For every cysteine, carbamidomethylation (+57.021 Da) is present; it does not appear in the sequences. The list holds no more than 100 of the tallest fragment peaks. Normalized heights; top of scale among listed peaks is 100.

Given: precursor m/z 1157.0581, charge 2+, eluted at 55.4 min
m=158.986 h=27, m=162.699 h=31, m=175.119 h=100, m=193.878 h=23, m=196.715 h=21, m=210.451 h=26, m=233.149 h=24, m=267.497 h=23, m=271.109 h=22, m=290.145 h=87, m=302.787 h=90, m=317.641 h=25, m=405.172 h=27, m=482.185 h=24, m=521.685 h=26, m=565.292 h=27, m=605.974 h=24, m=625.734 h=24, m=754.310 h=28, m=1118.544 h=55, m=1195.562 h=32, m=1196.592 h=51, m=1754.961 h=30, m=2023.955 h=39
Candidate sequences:
1. TTRPETIFGDTAVAVHPDDDR [90%]
Molecular formula: C98H153N29O36 | Monoisotopic mass: 2312.1033 Da | Precursor error: -0.7 ppm | Explained intensity: 42% | Bond coverage: 5 of 20 | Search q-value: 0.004 | Taxon: Saccharomyces cerevisiae | Observed mass: 2312.102 Da | Specificity: one end was not made by the enzyme | Order not fixed by the main ion series: T1-D10, T11-V15, H16-D18
Assignments: 175.119 (y(1)) | 290.145 (y(2)) | 1118.544 (b(10)) | 2023.955 (b(19)) | 1195.562 (y(11)) | 754.310 (y(6)) | 405.172 (y(3))

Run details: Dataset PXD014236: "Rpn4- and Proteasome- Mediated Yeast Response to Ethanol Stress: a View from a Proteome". Sample origin: Saccharomyces cerevisiae. Baker's yeast strains (wild type, RPN4 deletion, and reduced-proteasome PRE1 promoter mutant) were exposed briefly to ethanol. The proteomes were compared to see how the ubiquitin-proteasome system and Rpn4 shape the ethanol stress response. Sample details: medium: YPD. The digesting enzyme was trypsin. Instrument | Q Exactive HF.